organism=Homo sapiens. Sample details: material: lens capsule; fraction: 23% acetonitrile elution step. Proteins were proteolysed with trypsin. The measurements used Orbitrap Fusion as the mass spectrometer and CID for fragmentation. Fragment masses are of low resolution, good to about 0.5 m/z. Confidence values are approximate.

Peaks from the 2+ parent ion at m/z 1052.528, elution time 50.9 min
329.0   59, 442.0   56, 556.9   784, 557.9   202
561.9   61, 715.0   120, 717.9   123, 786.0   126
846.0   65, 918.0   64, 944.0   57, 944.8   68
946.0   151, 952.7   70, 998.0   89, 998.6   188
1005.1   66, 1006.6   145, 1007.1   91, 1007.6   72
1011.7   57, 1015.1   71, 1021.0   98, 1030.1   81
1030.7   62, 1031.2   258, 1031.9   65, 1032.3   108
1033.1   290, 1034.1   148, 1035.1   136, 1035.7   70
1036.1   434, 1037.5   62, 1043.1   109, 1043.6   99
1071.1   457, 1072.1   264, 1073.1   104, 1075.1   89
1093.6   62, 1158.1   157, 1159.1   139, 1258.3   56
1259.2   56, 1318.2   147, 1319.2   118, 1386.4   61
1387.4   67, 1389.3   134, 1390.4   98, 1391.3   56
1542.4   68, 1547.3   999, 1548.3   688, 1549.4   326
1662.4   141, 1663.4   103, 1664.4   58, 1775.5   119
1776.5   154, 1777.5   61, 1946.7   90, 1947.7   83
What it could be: {"(tmt)-VLDGTAC(cam)SPGAQGVC(cam)VAGR": "99%"}
Modified residues: a TMT 6/10/11-plex tag on the N-terminus, carbamidomethylation on C7 and carbamidomethylation on C15; Elemental formula: C83[13C]4H147N26[15N]O29S2; Theoretical neutral mass: 2103.0404 Da; Intensity explained: 66%; Cleavages seen: 10 of 18; Source protein: ADAMTS-like protein 5 (ADAMTSL5, Q6ZMM2); Position in protein: 153-171; Protein's organism: Homo sapiens; Residues whose order the peaks leave open: G4-T5, P9-A11, G13-V14, C15-R19
Ions assigned:
329.0,b1
442.0,b2
556.9,b3
557.9,b3 iso1
561.9,y5
715.0,b5
717.9,y7
786.0,b6
846.0,y8
918.0,a7
946.0,b7
1005.1,a8
1015.1,b8-H2O
1033.1,b8
1034.1,b8 iso1
1043.1,precursor-H2O++
1071.1,y11
1072.1,y11 iso1
1158.1,y12
1159.1,y12 iso1
1258.3,b11
1259.2,b11 iso1
1318.2,y13
1319.2,y13 iso1
1386.4,b12
1389.3,y14
1390.4,y14 iso1
1542.4,b14
1547.3,y16
1548.3,y16 iso1
1662.4,y17
1663.4,y17 iso1
1775.5,y18
1776.5,y18 iso1